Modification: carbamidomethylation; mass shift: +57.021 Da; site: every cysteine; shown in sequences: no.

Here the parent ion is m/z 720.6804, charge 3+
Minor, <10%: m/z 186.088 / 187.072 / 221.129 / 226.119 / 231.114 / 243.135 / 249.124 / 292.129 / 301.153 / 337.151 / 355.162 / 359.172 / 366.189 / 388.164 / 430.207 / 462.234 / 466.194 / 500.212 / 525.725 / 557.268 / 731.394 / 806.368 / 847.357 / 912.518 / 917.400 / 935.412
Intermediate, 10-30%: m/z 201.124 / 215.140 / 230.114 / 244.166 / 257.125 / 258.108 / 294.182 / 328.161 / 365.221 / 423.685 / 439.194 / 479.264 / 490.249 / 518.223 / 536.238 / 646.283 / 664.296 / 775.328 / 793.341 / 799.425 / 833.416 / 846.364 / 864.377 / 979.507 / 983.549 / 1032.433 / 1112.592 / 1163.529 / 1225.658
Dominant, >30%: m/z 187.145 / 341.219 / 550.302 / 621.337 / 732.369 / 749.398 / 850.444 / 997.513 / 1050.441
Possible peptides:
- EDKYQEAADLFTQAANAFK, 0.99
Modified residues: none | Calculated mass: 2159.0171 Da | Mass error: +1.0 ppm | Matched intensity: 73% | Organism: Gibberella zeae | Observed mass: 2159.019 Da | Stretches of unproven order: E1-Y4, F18-K19
Fragment assignments: {"y8": 850.44, "y6": 621.34, "b9": 1050.44, "y9": 997.51, "y5": 550.30, "y7": 749.40, "y7-NH3": 732.37, "y2": 294.18, "y4": 479.26, "b9-H2O": 1032.43, "b4-H2O": 518.22, "b6-H2O": 775.33, "internal AAN": 257.13, "internal QE": 258.11, "b10": 1163.53, "internal TQ": 230.11, "y3": 365.22, "b6": 793.34, "b5": 664.30, "b5-H2O": 646.28, "y9-H2O": 979.51, "b7-H2O": 846.36, "b4": 536.24, "b7": 864.38, "y8-NH3": 833.42, "internal AANA": 328.16, "b7-H2O²⁺": 423.69, "internal AN": 186.09, "b8": 935.41, "y4-NH3": 462.23, "b3-H2O": 355.16, "b7-NH3": 847.36, "internal FT": 249.12, "b6-H2O²⁺": 388.16, "internal FT-CO": 221.13, "internal TQA": 301.15, "internal YQ": 292.13, "b9²⁺": 525.73, "internal FT-H2O": 231.11, "internal AD": 187.07, "b8-H2O": 917.40}

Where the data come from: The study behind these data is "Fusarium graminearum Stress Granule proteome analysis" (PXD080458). The specimen is from Fusarium graminearum. Conditions of this sample: extract: stress granule-enriched fraction. Digested with trypsin. Which instrument? Q Exactive.